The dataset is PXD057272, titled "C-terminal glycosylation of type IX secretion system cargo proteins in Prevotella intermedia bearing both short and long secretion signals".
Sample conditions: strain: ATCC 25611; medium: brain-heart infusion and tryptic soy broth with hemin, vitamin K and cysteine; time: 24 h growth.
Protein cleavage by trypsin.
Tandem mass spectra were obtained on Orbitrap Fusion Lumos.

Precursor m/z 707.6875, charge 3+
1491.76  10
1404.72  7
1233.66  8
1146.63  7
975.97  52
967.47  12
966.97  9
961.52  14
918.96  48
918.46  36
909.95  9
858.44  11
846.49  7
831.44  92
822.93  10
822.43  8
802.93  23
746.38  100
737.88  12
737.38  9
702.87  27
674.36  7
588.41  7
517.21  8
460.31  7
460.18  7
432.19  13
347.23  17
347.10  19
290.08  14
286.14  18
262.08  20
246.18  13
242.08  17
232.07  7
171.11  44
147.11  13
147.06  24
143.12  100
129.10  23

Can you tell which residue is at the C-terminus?
The residue is lysine (K).

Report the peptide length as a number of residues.
Residue count: 20.

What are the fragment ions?
ion	m/z
y1	147.11
y2	246.18
y3	347.23
y4	460.31
y5	588.41
y7	846.49
y8	961.52
y10	1146.63
y11	1233.66
y12^2+	674.36
y13	1404.72
y13^2+	702.87
y14	1491.76
y14^2+	746.38
y15^2+	802.93
y16^2+	831.44
y17^2+	918.46
y18^2+	975.97
b2	171.11
b3	286.14
b4	460.18
b5	517.21
y1-18	129.10
y14-18^2+	737.38
y14-17^2+	737.88
y16-18^2+	822.43
y17-17^2+	909.95
y18-18^2+	966.97
y18-17^2+	967.47
a2	143.12
a4	432.19
int. C[Propionamide]G	232.07
int. DC[Propionamide]-28	262.08
int. DC[Propionamide]	290.08
int. DC[Propionamide]G	347.10
y16-18^2+ isotope	822.93
y17^2+ isotope	918.96

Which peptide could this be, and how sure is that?
GLDC[Propionamide]GISGNSGKDEEKLTVK, fairly high

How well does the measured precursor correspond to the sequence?
The m/z should be 707.6879 in theory, so the error is -0.6 ppm.